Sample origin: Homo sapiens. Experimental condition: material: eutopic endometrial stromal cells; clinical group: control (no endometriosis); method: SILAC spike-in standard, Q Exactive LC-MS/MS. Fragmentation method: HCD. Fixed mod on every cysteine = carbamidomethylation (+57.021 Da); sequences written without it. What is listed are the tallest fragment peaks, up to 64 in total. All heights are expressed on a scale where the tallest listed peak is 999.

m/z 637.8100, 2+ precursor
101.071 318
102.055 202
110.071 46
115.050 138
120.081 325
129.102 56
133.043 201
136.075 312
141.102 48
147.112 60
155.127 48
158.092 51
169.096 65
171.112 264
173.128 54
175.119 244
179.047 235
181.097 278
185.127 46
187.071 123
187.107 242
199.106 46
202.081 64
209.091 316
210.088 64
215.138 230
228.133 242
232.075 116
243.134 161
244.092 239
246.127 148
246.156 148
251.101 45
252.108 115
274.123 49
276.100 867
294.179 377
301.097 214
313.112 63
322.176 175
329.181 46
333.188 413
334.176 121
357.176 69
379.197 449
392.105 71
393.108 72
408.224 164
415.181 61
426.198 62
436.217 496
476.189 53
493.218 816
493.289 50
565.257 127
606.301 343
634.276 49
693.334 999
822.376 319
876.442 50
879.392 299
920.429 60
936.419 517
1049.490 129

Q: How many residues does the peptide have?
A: It has 12 residues.

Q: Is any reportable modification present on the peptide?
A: None to report.

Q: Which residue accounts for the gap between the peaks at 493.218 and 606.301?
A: The two peaks differ by 113.083; this matches leucine or isoleucine (L/I), residue mass 113.084.

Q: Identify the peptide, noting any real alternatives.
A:
* QPLGGESICSAR: confident

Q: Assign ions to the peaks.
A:
  101.071 a1
  102.055 imm E
  115.050 GG internal
  133.043 imm C(cam)
  158.092 y1-NH3
  171.112 LG internal
  175.119 y1
  187.071 GE internal
  209.091 b2-NH3
  228.133 LGG internal
  244.092 GGE internal
  246.127 IC-CO internal
  246.156 y2
  274.123 IC internal
  322.176 b3-NH3
  333.188 y3
  357.176 LGGE internal
  379.197 b4-NH3
  436.217 b5-NH3
  476.189 y4-NH3
  493.218 y4
  565.257 b6-NH3
  606.301 y5
  693.334 y6
  822.376 y7
  879.392 y8
  936.419 y9

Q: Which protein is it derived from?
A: Spondin-2 (SPON2, Q9BUD6), residues 27 to 38.

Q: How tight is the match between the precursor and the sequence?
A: Since the calculated m/z is 637.8115, the error works out to -2.4 ppm.

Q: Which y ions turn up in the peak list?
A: y1, y2, y3, y4, y5, y6, y7, y8 and y9.

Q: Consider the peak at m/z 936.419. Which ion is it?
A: What appears at m/z 936.419 is y9, namely the last 9 residues (GGESICSAR), charge 1+.